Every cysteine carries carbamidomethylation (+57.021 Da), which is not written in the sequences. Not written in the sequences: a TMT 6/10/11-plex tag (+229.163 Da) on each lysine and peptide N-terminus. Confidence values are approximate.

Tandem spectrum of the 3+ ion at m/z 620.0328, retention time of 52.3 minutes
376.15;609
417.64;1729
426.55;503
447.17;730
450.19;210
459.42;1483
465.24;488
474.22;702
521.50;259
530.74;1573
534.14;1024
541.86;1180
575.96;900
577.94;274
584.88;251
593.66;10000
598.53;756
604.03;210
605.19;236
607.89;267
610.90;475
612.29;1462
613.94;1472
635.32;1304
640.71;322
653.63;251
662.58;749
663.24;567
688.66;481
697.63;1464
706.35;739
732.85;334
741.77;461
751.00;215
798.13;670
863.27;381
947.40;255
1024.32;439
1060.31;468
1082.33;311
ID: RIYGDIIYTSAK
Reliability: 99%
Formula: C80[13C]8H142N18[15N]2O23
Theoretical neutral mass: 1857.0766 Da
Bonds covered: 7 of 11
Organism: Mus musculus
Order taken from the database: R1-D5
Matched peaks: y1 at 376.15 | y2 at 447.17 | y3 at 534.14 | y4 at 635.32 | b5++ at 417.64 | b6 at 947.40 | b6++ at 474.22 | b7++ at 530.74 | b8++ at 612.29 | b10++ at 706.35 | b11++ at 741.77 | b10-H2O++ or b10-NH3++ at 697.63 | prec-H2O+++ at 613.94

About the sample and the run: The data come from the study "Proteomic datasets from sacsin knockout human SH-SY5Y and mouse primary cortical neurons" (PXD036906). Species of origin: Mus musculus. Cleavage enzyme: trypsin. Fragmentation used: CID. Expect fragment mass errors of up to 0.5 m/z.